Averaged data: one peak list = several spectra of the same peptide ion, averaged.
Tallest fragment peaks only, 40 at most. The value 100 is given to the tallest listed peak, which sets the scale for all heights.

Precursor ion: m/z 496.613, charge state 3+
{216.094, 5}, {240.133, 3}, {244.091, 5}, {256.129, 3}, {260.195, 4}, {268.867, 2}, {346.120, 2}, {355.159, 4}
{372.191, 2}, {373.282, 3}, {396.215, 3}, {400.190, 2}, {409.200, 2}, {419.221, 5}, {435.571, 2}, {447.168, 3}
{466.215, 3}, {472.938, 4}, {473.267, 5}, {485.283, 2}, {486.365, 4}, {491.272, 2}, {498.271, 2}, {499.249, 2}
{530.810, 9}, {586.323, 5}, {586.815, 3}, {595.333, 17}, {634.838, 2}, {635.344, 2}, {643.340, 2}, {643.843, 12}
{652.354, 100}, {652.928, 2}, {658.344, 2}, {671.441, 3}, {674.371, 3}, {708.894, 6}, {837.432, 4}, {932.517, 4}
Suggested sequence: AINEKTC[Carbamidomethyl]NALLLK
Match probability: 99%
PTMs: carbamidomethylation on C7; Chemical formula: C64H114N18O20S; Monoisotopic mass: 1486.8177 Da; Organism: Zea mays; Residues the ladder does not order: T6-C7, L12-K13
Peaks accounted for:
y11²⁺: 652.354
y10²⁺: 595.333
y11-NH3²⁺: 643.843
y9²⁺: 530.810
y12²⁺: 708.894
y12³⁺ 13C: 473.267
y10-H2O²⁺: 586.323
internal NE-CO: 216.094
internal NE: 244.091
y8: 932.517
y4: 486.365
y2: 260.195
y12³⁺: 472.938
y3: 373.282
internal TC[Carbamidomethyl]NA: 447.168
b8²⁺: 466.215
y10-NH3²⁺: 586.815
y6: 671.441
internal C[Carbamidomethyl]NA: 346.120
b7²⁺: 409.200
y11-H2O²⁺: 643.340
internal NEK: 372.191
b7-H2O²⁺: 400.190

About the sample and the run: The sample is from Zea mays. The technique used to fragment the peptides was CID.